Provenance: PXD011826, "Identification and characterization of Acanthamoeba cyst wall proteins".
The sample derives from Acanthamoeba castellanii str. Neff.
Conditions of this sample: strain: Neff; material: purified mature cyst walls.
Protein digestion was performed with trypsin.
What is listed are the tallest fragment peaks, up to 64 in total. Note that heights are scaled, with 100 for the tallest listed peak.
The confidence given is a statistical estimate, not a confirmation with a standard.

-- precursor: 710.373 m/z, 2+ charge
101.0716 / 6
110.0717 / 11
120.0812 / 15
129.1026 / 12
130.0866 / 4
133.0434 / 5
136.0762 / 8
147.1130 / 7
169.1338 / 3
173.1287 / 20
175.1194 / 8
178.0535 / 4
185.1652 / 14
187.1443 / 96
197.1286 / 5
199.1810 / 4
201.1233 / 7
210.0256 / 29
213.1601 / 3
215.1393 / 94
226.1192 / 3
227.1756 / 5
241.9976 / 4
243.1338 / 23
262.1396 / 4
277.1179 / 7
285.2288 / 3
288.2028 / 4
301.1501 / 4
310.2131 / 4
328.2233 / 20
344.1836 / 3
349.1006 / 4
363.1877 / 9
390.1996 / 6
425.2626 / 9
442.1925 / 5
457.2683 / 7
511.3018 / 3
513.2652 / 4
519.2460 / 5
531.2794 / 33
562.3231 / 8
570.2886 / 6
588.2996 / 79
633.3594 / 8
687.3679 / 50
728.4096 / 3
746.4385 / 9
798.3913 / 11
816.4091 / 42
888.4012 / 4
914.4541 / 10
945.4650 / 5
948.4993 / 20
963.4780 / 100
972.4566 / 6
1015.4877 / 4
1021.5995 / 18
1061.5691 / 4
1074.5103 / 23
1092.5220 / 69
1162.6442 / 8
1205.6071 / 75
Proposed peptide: TLLEFEVGPATDK 99%
Modified residues: none; Elemental formula: C64H102N14O22; Bond coverage: 10 of 12; Protein: Uncharacterized protein (ACA1_311650, L8GUI6); Organism: Acanthamoeba castellanii; Precursor neutral mass: 1418.731 Da; Order not shown by the fragments: T1-L2, P9-A10
Peak labels:
imm. F	120.0812
y1-H2O	129.1026
y1-NH3	130.0866
y1	147.1130
a2	187.1443
b2-H2O	197.1286
int. LL-CO	199.1810
b2	215.1393
int. GPA	226.1192
int. LL	227.1756
int. LE	243.1338
y2	262.1396
int. EF	277.1179
b3-H2O	310.2131
b3	328.2233
y7++	344.1836
y3	363.1877
int. LEF	390.1996
b4	457.2683
y5-H2O	513.2652
int. LEFE	519.2460
y5	531.2794
y6-H2O	570.2886
y6	588.2996
y7	687.3679
y8	816.4091
y9-H2O	945.4650
y9	963.4780
y10-H2O	1074.5103
y10	1092.5220
y11	1205.6071